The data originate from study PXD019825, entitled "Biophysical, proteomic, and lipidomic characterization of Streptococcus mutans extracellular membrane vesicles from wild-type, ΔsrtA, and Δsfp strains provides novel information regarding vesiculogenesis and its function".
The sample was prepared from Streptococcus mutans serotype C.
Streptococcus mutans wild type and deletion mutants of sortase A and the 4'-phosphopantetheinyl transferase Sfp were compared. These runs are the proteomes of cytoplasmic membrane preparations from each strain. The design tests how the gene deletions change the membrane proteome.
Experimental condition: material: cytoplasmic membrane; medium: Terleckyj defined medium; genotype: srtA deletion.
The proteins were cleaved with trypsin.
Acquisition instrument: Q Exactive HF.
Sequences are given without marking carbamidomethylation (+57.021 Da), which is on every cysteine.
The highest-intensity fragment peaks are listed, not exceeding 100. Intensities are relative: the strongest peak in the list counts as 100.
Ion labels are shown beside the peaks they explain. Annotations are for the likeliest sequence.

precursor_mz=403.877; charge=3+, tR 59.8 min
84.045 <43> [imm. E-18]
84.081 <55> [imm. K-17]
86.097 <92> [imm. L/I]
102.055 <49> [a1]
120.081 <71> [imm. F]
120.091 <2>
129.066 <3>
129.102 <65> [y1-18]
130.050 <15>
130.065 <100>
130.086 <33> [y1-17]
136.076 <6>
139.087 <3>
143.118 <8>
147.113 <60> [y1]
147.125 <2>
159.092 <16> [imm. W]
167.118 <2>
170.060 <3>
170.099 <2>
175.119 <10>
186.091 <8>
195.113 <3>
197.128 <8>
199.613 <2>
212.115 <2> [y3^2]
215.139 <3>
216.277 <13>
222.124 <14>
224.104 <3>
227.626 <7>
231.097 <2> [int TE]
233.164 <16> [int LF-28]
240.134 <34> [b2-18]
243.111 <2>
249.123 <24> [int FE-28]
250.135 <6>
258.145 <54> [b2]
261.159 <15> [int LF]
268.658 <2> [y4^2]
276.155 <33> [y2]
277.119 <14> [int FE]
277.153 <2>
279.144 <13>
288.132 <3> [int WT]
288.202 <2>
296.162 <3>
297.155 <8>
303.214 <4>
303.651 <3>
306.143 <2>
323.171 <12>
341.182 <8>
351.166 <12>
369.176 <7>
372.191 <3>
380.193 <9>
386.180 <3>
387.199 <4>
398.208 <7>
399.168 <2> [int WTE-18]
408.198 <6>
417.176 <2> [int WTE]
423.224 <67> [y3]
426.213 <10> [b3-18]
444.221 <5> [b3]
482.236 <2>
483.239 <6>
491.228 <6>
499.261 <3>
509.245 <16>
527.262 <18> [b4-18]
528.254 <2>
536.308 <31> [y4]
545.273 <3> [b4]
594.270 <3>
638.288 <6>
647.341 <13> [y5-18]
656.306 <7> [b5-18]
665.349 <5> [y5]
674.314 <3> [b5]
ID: EKWTELFEK
Assignment confidence: very strong, 99%
PTMs: none; Formula: C57H84N12O17; Monoisotopic mass: 1208.6077 Da; Intensity explained: 69%; Bonds covered: 7 of 8; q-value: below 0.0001; From protein: TcaA 4th domain-containing protein (IGS65_005415, A0AAX1JZY9); Position in protein: 5-13